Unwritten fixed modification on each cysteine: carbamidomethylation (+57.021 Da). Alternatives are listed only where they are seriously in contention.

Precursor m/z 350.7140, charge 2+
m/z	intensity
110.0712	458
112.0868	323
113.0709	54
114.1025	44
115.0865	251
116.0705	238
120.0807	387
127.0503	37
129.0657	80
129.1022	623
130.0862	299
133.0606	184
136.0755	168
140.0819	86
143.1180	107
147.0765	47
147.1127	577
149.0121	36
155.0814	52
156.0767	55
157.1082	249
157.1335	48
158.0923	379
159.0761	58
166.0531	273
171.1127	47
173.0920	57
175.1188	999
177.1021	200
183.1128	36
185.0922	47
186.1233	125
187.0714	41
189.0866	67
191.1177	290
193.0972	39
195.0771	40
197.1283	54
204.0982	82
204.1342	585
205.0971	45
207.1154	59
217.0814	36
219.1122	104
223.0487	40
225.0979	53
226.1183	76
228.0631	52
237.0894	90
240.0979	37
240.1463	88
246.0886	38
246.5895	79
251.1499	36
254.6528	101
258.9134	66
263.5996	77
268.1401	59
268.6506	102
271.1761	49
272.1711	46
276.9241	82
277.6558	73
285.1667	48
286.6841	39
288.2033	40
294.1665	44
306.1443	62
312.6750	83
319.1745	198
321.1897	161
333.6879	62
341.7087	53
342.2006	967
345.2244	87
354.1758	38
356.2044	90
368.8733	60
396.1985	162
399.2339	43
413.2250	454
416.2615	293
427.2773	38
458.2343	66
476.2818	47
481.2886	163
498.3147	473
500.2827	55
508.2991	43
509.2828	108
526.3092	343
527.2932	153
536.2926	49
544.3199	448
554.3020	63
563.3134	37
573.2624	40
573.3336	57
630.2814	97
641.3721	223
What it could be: {"RGAGALR": "85%"}
Elemental formula: C28H53N13O8
Precursor mass error: -0.8 ppm
Share of listed intensity explained: 40%
Backbone bonds with an ion: 4 of 6
Cleavage: one end was not made by the enzyme
Peak annotations: y1+ 175.1188, y2+ 288.2033, y4+ 416.2615, y6+ 544.3199, b3+ 285.1667, b5+ 413.2250, b5++ 207.1154, b6+ 526.3092, y1-H2O+ 157.1082, y1-NH3+ 158.0923, y2-NH3+ 271.1761, y4-NH3+ 399.2339, y6-NH3+ 527.2932, b3-NH3+ 268.1401, b5-NH3+ 396.1985, b6-H2O+ 508.2991, b6-NH3+ 509.2828, b6-H2O++ 254.6528, a6+ 498.3147, precursor-H2O++ 341.7087, precursor-NH3++ 342.2006, immonium R-NH3 112.0868

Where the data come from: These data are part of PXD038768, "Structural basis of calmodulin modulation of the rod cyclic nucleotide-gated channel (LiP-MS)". The specimen is from Bos taurus. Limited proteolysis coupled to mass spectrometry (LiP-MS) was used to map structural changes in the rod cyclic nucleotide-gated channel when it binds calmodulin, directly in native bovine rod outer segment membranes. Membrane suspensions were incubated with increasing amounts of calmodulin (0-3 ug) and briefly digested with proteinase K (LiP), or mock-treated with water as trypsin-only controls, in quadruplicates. Proteolytic enzyme: trypsin. Which instrument and fragmentation? Orbitrap Exploris 480 and HCD.